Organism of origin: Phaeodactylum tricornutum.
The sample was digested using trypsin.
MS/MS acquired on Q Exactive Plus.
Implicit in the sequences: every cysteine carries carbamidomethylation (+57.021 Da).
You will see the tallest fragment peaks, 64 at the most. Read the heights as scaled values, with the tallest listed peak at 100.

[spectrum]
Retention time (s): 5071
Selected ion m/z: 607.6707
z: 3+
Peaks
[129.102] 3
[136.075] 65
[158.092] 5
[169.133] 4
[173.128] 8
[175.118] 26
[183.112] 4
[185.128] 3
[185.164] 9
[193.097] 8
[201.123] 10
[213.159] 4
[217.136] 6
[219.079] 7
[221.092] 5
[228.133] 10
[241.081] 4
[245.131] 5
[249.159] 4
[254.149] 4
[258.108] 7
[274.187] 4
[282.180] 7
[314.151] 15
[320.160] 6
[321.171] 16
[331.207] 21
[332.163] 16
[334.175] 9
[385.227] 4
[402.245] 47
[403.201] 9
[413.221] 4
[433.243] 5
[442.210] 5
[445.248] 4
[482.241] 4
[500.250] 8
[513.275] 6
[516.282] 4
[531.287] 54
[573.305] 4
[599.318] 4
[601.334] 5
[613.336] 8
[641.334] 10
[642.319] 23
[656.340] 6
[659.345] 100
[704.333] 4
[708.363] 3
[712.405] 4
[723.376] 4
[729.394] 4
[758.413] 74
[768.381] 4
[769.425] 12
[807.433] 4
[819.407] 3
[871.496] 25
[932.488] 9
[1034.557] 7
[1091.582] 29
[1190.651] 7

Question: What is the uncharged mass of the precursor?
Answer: Applying (m/z − 1.00728) × 3 yields 1819.990 Da.

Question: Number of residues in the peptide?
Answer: Residues: 17.

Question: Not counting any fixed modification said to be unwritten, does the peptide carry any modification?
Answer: Yes, the peptide carries oxidation on M3.

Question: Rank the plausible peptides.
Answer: ISM[Oxidation]LAVVGYLVQEAGVR
Confidence in the match: very strong

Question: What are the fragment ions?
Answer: 136.075 = imm(Y) | 158.092 = y1-NH3 | 173.128 = a2 | 175.118 = y1 | 183.112 = b2-H2O | 185.128 = LA internal | 185.164 = LV-CO internal | 193.097 = GY-CO internal | 201.123 = b2 | 213.159 = LV internal | 221.092 = GY internal | 228.133 = VQ internal | 258.108 = QE internal | 274.187 = y2 | 320.160 = a3 | 321.171 = y6-H2O^2 | 331.207 = y3 | 332.163 = M[Oxidation]LA internal | 334.175 = GYL internal | 402.245 = y4 | 433.243 = VGYL internal | 513.275 = y5-H2O | 531.287 = y5 | 613.336 = b6-H2O | 641.334 = y6-H2O | 642.319 = y6-NH3 | 659.345 = y6 | 712.405 = b7-H2O | 758.413 = y7 | 769.425 = b8-H2O | 871.496 = y8 | 932.488 = b9-H2O | 1034.557 = y9 | 1091.582 = y10 | 1190.651 = y11

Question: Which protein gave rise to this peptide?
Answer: Fucoxanthin-chlorophyll a-c binding protein C, chloroplastic (FCPC, Q08586), residues 73 to 89 (other genes whose proteins hold it: 4).

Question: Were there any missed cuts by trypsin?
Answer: Zero.

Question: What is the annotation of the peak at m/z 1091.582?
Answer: The signal at m/z 1091.582 corresponds to y10, namely the last 10 residues (GYLVQEAGVR), charge 1+.